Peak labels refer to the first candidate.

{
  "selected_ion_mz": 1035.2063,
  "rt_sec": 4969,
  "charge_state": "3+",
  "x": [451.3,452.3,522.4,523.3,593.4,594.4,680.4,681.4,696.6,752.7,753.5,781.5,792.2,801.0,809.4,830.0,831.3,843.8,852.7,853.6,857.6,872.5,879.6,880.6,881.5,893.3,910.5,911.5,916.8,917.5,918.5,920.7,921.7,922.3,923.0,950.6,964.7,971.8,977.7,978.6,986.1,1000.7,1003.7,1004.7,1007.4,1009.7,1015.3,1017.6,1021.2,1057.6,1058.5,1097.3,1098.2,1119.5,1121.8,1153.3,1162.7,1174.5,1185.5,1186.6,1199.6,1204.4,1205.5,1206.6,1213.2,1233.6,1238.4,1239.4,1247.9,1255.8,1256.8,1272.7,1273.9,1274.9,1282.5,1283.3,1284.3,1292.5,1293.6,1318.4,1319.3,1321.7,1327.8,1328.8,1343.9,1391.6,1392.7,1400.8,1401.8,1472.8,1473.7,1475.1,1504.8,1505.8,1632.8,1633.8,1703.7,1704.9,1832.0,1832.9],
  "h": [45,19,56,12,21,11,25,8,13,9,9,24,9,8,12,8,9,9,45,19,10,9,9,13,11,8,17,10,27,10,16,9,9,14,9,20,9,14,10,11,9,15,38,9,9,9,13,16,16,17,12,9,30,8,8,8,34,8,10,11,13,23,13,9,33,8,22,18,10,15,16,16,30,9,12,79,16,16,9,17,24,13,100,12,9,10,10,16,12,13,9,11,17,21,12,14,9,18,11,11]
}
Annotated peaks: 451.3 = y1+, 522.4 = y2+, 593.4 = y3+, 680.4 = y4+, 781.5 = y5+, 910.5 = y6+, 1057.6 = y7+, 1185.5 = y8+, 1272.7 = y9+, 1400.8 = y11+, 1121.8 = y19++, 1343.9 = y23++, 1391.6 = b10+, 696.6 = b10++, 1504.8 = b11+, 1632.8 = b12+, 852.7 = b13++, 1832.0 = b15+, 916.8 = b15++, 1153.3 = b19-H2O++, 523.3 = y2+ isotope, 681.4 = y4+ isotope, 911.5 = y6+ isotope, 1058.5 = y7+ isotope, 1392.7 = b10+ isotope, 1401.8 = y11+ isotope, 1633.8 = b12+ isotope, 1832.9 = b15+ isotope
Best candidate: [+304.2071]-LSELDDR[+0.9840]ADALQAGASQFETSAAK[+304.2071] (secure)
Modified residues: a TMTpro tag on the N-terminus, citrullination on R7 and a TMTpro tag on K24 | Molecular formula: C120[13C]14H217N31[15N]4O48 | Precursor mass error: +0.1 ppm | Matched intensity: 30% | Cleavages seen: 15 of 23 | Observed mass: 3102.597 Da

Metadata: The sample under study is from Homo sapiens. The sample: material: retina (macular punch inferior to fovea); mixed in multiplex: post-mortem interval 12 h and 18 h, 7 donors; fraction: high pH fraction 22% acetonitrile. The peptides result from digestion with trypsin. Peptides were fragmented with CID and the spectra were recorded on Orbitrap Eclipse. MS2 resolution: low (0.5 m/z tolerance).